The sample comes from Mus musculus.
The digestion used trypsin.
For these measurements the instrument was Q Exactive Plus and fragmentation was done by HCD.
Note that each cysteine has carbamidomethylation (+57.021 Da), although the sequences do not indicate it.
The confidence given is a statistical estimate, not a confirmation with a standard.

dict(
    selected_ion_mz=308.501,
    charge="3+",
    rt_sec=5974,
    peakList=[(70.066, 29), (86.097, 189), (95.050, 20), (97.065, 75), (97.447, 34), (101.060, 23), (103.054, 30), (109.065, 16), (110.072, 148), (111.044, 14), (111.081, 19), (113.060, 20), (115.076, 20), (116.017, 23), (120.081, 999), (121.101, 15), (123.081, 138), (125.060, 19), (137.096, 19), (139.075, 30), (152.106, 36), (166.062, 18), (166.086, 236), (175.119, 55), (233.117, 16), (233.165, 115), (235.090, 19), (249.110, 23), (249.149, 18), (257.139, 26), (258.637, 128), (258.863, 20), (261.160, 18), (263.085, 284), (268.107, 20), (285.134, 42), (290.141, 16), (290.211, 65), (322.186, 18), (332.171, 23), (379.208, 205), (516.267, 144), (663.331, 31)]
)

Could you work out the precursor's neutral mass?
Computed: 922.481 Da. Method: (m/z − 1.00728) × 3.

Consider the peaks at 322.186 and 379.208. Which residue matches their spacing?
The distance between the peaks is 57.022, which fits the residue mass of glycine (G), 57.021.

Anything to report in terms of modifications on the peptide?
No reportable modification.

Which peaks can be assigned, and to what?
86.097 immonium L/I | 110.072 immonium H | 120.081 immonium F | 175.119 y(1) | 233.165 a(2) | 257.139 internal FH-CO | 258.637 y(4) 2+ | 261.160 b(2) | 285.134 internal FH | 322.186 y(2) | 332.171 y(5) 2+ | 379.208 y(3) | 516.267 y(4) | 663.331 y(5)

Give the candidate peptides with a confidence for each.
FLFHGFR
Estimated confidence: 99%
Also possible: nothing close

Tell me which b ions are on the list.
b2.